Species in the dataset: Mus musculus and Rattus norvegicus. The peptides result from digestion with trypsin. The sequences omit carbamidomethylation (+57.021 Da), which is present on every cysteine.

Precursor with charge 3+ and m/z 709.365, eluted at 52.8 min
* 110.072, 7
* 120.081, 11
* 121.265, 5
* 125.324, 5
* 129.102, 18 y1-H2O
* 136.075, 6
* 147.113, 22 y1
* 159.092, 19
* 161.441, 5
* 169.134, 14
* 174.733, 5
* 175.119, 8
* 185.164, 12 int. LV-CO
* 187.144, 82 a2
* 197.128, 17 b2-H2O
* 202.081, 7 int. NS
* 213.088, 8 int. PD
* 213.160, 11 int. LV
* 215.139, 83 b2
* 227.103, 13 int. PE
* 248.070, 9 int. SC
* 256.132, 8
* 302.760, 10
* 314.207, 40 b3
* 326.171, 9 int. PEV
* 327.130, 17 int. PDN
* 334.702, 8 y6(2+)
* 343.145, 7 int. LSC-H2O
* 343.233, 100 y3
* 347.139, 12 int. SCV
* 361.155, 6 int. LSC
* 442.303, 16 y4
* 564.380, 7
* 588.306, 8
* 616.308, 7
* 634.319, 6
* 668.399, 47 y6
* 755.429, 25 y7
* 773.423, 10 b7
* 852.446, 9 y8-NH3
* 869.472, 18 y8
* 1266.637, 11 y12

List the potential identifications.
  TLVLSCVSPDNANSPEVPVK (very high)

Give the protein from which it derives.
Plexin-A4 (Plxna4, D3ZES7, Rattus norvegicus), residues 1498 to 1517 (shared; other genes: 1).

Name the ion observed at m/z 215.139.
The ion b2 accounts for m/z 215.139: the first 2 residues (TL), charge 1+.